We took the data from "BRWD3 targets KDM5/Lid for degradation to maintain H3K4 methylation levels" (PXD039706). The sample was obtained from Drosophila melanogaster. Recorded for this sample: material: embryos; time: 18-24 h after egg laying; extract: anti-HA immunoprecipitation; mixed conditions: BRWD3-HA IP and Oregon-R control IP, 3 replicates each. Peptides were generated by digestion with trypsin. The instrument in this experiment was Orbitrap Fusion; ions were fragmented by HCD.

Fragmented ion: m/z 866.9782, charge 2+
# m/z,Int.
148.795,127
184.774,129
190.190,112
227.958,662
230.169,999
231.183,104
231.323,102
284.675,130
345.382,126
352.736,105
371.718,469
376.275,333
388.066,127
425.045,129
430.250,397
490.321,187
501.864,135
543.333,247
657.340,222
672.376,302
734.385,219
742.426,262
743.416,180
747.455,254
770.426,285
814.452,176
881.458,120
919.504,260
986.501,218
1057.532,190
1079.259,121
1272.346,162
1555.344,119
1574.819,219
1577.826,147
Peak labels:
tag ion: 230.169
b2: 430.250
y1: 376.275
b4: 672.376
y7: 919.504
y5: 747.455
b3: 543.333
b8: 986.501
b9: 1057.532
b5: 743.416
b6: 814.452
Peptide matches: {"[TMT6plex]-AELEAAGDASNVK[TMT6plex]": "98%"}
Chemical formula: C68[13C]8H127N17[15N]2O26; Mass error: +0.6 ppm; Bonds covered: 8 of 12; Taxon: Drosophila melanogaster; Measured neutral mass: 1731.942 Da; Order taken from the database: A1-E2, G7-D8, S10-V12